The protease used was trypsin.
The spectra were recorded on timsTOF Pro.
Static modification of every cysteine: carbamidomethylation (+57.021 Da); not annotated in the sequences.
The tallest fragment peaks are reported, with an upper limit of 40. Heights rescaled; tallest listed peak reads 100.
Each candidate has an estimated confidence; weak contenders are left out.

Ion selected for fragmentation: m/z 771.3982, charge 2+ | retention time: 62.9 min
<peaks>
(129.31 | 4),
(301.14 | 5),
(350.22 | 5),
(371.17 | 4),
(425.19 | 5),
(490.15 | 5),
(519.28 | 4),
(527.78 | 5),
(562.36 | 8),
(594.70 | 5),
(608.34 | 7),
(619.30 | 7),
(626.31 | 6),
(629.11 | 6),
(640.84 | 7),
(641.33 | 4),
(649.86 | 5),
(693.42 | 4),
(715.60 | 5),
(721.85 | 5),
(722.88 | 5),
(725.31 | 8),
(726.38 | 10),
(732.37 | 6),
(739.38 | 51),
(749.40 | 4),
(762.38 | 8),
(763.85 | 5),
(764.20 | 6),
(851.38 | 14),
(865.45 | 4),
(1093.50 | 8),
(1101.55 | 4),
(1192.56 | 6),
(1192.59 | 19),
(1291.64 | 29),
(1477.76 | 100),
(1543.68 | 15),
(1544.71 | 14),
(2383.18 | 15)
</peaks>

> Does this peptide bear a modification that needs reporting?
No reportable modification.

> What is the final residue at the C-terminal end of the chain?
Lysine (K)

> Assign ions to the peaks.
b3 350.22; b5 562.36; y5 619.30; b11++ 640.84; prec-H2O++ 762.38; y7 851.38; y9 1093.50; y10 1192.59; y11 1291.64

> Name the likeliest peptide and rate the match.
HIVVLETMEDIDK
ID confidence: very high, 99%
Other candidates: none in contention